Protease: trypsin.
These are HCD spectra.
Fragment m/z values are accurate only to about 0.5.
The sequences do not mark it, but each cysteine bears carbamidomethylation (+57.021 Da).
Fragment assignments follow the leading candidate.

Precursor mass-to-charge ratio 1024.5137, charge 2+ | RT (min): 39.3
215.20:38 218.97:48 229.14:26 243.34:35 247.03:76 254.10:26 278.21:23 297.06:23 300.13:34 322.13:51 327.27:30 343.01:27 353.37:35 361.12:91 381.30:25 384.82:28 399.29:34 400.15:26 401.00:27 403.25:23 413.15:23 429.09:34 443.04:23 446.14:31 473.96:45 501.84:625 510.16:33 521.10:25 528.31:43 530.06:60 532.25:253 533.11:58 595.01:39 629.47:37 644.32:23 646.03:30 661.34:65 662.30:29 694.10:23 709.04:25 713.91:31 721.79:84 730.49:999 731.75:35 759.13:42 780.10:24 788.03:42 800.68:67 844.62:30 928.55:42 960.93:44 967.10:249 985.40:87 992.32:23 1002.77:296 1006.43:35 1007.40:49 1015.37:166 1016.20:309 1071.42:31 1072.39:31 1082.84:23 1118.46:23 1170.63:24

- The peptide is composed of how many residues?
  It has 18 residues.

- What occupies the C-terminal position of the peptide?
  Arginine, written R.

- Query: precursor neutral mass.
  Neutral mass = 2 × (m/z − 1.00728) = 2047.013 Da.

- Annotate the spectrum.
  322.13 is y2 +FR | 532.25 is y4 +PI | 661.34 is y5 +E | 730.49 is y13 2+ | 967.10 is y17 2+ | 247.03 is b2 +DM | 361.12 is b3 +N | 644.32 is y5-NH3 | 985.40 is y8-NH3 | 1170.63 is y10-H2O | 343.01 is b3-H2O | 218.97 is a2 | 446.14 is a4 | 721.79 is y13-H2O 2+ or y13-NH3 2+ | 1015.37 is parent-H2O 2+ | 533.11 is y4 isotope | 662.30 is y5 isotope

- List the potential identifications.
  1. DMNIDGITADGKREPIFR (99%)

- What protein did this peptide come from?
  Aminopeptidase AmpS (ampS, P39762), residues 387 to 404.

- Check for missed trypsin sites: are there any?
  Missed cleavage count: 2; located after K12 and R13.